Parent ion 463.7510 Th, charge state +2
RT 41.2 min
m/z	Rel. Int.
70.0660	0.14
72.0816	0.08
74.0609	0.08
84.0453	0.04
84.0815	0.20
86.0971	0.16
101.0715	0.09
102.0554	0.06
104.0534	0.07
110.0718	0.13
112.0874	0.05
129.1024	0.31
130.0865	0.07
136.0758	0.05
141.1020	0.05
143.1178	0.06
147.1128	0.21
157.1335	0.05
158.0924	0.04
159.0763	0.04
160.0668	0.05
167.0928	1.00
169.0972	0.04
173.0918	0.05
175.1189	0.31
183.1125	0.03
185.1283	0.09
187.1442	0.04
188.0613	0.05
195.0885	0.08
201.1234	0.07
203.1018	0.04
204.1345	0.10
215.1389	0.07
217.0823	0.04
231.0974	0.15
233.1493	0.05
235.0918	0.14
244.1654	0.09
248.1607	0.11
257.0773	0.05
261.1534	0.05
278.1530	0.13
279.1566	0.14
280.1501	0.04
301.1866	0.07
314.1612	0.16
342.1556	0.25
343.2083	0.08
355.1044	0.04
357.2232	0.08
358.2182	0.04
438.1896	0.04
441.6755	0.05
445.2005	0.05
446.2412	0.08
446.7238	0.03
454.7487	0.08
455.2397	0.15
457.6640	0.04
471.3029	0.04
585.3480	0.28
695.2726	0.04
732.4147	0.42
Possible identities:
#1 H(+57.02)FNKPAR (0.50)
#2 (+57.02)-HFNKPAR (0.40)
Peak labels (best match): 70.0660 (imm(P)); 84.0815 (imm(K-NH3)); 110.0718 (imm(H)); 112.0874 (imm(R-NH3)); 141.1020 (internal PA-CO); 158.0924 (y1-NH3); 167.0928 (a1); 169.0972 (internal PA); 175.1189 (y1); 314.1612 (a2); 342.1556 (b2); 343.2083 (y3); 438.1896 (b3-H2O); 454.7487 (parent-H2O²⁺); 455.2397 (parent-NH3²⁺); 471.3029 (y4); 585.3480 (y5); 732.4147 (y6)

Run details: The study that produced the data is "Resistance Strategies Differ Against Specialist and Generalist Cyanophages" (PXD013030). The sample: organism: Synechococcus; treatment: cyanophage infection. enzyme=trypsin. Instrument and fragmentation method: Q Exactive, HCD.